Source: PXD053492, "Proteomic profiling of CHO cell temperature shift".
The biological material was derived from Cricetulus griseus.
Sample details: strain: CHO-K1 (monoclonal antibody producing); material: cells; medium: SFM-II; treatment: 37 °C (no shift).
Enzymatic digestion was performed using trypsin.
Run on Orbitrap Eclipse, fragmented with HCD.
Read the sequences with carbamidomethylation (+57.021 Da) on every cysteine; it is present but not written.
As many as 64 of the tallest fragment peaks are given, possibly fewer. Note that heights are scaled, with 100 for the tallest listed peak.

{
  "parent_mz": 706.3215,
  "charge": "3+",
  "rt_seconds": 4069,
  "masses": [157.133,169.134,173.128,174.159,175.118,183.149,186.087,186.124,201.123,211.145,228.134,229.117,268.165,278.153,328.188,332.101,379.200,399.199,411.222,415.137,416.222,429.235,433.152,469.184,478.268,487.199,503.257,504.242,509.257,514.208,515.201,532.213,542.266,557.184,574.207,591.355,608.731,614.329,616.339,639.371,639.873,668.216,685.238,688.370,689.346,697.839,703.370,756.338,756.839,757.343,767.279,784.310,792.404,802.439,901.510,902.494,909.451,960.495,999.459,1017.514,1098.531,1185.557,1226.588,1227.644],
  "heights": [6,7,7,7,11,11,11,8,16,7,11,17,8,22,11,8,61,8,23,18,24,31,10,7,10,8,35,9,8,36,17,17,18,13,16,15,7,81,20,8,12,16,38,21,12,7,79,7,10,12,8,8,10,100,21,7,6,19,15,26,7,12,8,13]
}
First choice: CGNTVPDDDNQVVSLSPGSR (very strong, 99%)
PTMs: only the fixed ones | Formula: C84H137N27O35S | Monoisotopic mass: 2115.9491 Da | Precursor error: -3.0 ppm | Stretches of unproven order: C1-N3, P6-Q11, P17-S19
Interpreted peaks:
y1 175.118
b3 332.101
y4-NH3 399.199
b4-H2O 415.137
y4 416.222
b4 433.152
y5 503.257
b5-H2O 514.208
b5 532.213
PDDDN internal 557.184
y6 616.339
PDDDNQ internal 685.238
y7 703.370
y8 802.439
y9 901.510